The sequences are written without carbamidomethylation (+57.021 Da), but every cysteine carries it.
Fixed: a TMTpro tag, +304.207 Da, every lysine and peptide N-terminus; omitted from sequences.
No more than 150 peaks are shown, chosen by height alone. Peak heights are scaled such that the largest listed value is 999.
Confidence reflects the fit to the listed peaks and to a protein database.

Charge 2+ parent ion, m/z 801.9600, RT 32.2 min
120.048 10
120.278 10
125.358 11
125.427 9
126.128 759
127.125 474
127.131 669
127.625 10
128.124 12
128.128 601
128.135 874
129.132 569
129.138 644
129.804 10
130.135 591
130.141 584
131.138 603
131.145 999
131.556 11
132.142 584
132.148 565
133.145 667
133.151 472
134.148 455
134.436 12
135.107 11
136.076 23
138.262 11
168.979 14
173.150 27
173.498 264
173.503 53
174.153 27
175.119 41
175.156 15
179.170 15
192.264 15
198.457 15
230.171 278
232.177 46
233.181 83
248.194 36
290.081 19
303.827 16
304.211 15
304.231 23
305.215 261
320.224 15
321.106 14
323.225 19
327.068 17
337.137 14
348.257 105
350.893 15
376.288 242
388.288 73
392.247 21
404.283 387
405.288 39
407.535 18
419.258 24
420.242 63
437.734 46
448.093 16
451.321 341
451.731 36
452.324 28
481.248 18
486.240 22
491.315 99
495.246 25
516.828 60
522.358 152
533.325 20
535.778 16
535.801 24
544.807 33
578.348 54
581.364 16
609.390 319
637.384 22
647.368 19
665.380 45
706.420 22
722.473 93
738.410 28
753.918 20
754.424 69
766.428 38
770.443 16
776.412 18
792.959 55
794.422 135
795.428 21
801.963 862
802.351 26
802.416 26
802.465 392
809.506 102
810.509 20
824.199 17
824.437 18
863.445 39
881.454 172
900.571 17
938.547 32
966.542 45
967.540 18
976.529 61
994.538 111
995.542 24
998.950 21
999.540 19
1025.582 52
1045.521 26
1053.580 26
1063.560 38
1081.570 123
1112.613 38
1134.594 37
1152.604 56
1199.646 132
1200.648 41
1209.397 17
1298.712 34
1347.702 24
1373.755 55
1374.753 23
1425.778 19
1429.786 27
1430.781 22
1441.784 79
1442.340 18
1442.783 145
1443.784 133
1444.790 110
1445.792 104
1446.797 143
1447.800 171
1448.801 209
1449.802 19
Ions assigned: 451.32 [y1 +K], 522.36 [y2 +A], 609.39 [y3 +S], 722.47 [y4 +L], 809.51 [y5 +S], 938.55 [y6 +E], 1025.58 [y7 +S], 1112.61 [y8 +S], 1199.65 [y9 +S], 404.28 [b1 +V], 491.32 [b2 +S], 578.35 [b3 +S], 665.38 [b4 +S], 794.42 [b5 +E], 881.45 [b6 +S], 994.54 [b7 +L], 1081.57 [b8 +S], 1152.60 [b9 +A], 647.37 [b4-H2O], 776.41 [b5-H2O], 863.45 [b6-H2O], 976.53 [b7-H2O], 1063.56 [b8-H2O], 1134.59 [b9-H2O], 376.29 [a1], 637.38 [a4], 766.43 [a5], 966.54 [a7], 1053.58 [a8], 792.96 [prec-H2O++], 801.96 [prec++], 305.22 [intact tag], 126.13 [reporter], 127.13 [reporter], 127.13 [reporter], 128.12 [reporter], 128.13 [reporter], 128.14 [reporter], 129.13 [reporter], 129.14 [reporter], 130.14 [reporter], 130.14 [reporter], 131.14 [reporter], 131.15 [reporter], 132.14 [reporter], 132.15 [reporter], 133.15 [reporter], 133.15 [reporter], 134.15 [reporter], 405.29 [b1 13C], 452.32 [y1 13C], 795.43 [b5 13C], 802.47 [prec++ 13C], 810.51 [y5 13C], 967.54 [a7 13C], 995.54 [b7 13C], 1200.65 [y9 13C]
Best candidate: VSSSESLSAK
Chance of being right: 99%
Lower-ranked matches: none in contention
Theoretical neutral mass: 1601.9121 Da
Matched intensity: 81%
Bond coverage: 9 of 9
Residues whose order the peaks leave open: none

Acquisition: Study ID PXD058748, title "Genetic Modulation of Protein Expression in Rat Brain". Organism: Rattus norvegicus. Recorded for this sample: material: whole brain. The digest was prepared with trypsin. Mass spectrometer: Orbitrap Fusion. Fragmentation method: HCD.